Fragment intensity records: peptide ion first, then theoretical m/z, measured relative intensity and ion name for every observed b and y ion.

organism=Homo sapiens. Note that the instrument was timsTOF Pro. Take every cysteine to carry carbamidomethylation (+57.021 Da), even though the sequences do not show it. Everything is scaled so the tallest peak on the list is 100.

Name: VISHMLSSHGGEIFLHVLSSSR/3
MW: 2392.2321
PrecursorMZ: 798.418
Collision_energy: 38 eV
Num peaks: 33
213.160 71 b2
349.183 38 y3
393.217 34 y7²⁺
436.215 86 y4
437.251 17 b4
449.759 26 y8²⁺
525.263 53 b10²⁺
549.299 100 y5
568.291 71 b5
618.296 35 b12²⁺
648.367 77 y6
672.867 55 y12²⁺
674.838 83 b13²⁺
681.375 8 b6
701.378 17 y13²⁺
748.372 25 b14²⁺
768.407 42 b7
769.907 18 y14²⁺
785.426 87 y7
804.914 16 b15²⁺
813.423 41 y15²⁺
855.439 39 b8
856.939 46 y16²⁺
873.443 29 b16²⁺
898.510 30 y8
913.481 42 y17²⁺
922.977 16 b17²⁺
979.002 17 y18²⁺
979.519 40 b18²⁺
1045.579 29 y9
1047.531 17 y19²⁺
1091.047 32 y20²⁺
1147.589 44 y21²⁺

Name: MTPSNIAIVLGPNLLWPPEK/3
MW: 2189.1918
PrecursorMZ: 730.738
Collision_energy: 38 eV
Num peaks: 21
233.095 13 b2
276.155 11 y2
328.674 19 y5²⁺
373.208 11 y3
417.180 11 b4
470.261 100 y4
531.223 10 b5
547.306 3 y9²⁺
644.307 14 b6
656.340 31 y5
715.344 23 b7
769.424 12 y6
828.428 15 b8
882.508 8 y7
887.517 6 y16²⁺
927.497 5 b9
996.551 3 y8
1040.581 3 b10
1093.604 11 y9
1150.625 17 y10
1263.710 7 y11

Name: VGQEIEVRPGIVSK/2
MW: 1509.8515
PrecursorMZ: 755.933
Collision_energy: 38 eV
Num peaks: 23
234.145 53 y2
285.156 54 b3
333.213 45 y3
414.198 100 b4
446.297 12 y4
503.319 9 y5
527.282 43 b5
600.372 95 y6
656.325 27 b6
755.393 20 b7
756.473 51 y7
855.541 71 y8
911.495 59 b8
984.584 84 y9
1008.547 13 b9
1065.569 22 b10
1097.668 37 y10
1178.653 20 b11
1226.710 23 y11
1277.721 27 b12
1354.769 3 y12
1364.753 11 b13
1411.790 3 y13

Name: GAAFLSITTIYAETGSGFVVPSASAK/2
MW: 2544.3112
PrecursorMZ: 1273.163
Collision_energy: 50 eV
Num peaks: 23
305.182 10 y3
347.171 13 b4
376.219 11 y4
460.255 12 b5
463.251 7 y5
547.287 13 b6
560.304 100 y6
659.372 28 y7
660.372 16 b7
758.441 16 y8
761.419 11 b8
905.509 3 y9
962.531 16 y10
975.551 10 b10
1049.563 3 y11
1106.584 10 y12
1138.614 3 b11
1207.632 13 y13
1209.651 9 b12
1336.674 6 y14
1338.694 6 b13
1407.711 3 y15
1570.775 12 y16

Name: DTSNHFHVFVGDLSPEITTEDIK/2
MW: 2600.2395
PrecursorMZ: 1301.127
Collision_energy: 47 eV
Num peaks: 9
375.224 41 y3
555.216 81 b5
702.284 48 b6
706.362 46 y6
938.411 100 b8
1085.480 61 b9
1132.573 89 y10
1184.548 91 b10
1356.597 67 b12

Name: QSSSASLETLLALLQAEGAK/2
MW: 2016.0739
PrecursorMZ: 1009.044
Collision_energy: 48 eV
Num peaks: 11
275.171 49 y3
404.214 60 y4
461.199 52 b5
603.310 61 y6
716.394 12 y7
790.358 100 b8
829.478 32 y8
900.515 28 y9
1013.599 29 y10
1227.731 12 y12
1356.773 12 y13

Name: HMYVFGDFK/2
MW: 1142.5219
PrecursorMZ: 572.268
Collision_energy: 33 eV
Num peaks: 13
269.107 67 b2
294.181 52 y2
409.208 45 y3
432.170 64 b3
466.230 42 y4
531.238 57 b4
613.298 55 y5
678.307 43 b5
712.366 18 y6
735.328 7 b6
850.355 31 b7
875.430 100 y7
1006.470 16 y8